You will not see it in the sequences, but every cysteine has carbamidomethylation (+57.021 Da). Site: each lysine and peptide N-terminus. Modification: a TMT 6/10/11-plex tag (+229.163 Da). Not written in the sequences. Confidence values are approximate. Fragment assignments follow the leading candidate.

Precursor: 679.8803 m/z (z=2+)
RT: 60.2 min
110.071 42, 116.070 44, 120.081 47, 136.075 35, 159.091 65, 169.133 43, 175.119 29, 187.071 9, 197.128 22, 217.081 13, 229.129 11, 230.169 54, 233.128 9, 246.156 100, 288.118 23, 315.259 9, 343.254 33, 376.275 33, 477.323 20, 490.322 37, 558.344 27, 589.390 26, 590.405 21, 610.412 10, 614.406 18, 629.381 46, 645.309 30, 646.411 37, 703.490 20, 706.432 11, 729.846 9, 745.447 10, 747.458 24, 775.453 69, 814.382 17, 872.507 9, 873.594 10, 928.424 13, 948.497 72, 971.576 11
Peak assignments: 116.070 y1 +P | 558.344 b3 +SIQ | 629.381 b4 +A | 948.497 b7 +FGD | 197.128 y2-H2O | 120.081 Imm-F | 230.169 tag ion
Ranked matches:
1. SIQAFGDPVVP (prob. 90%)
Modified residues: only the fixed ones
Formula: C60[13C]4H100N13[15N]O18
Explained intensity: 27%
Observed mass: 1357.746 Da
Order taken from the database: S1-Q3, F5-D7, P8-V10

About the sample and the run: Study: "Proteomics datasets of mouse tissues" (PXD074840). Source species: Mus musculus. Sample details: strain: C57BL/6N; sex: male and female mixed in TMT set. Protein digestion was performed with trypsin. Mass spectrometer Orbitrap Exploris 240, fragmentation HCD.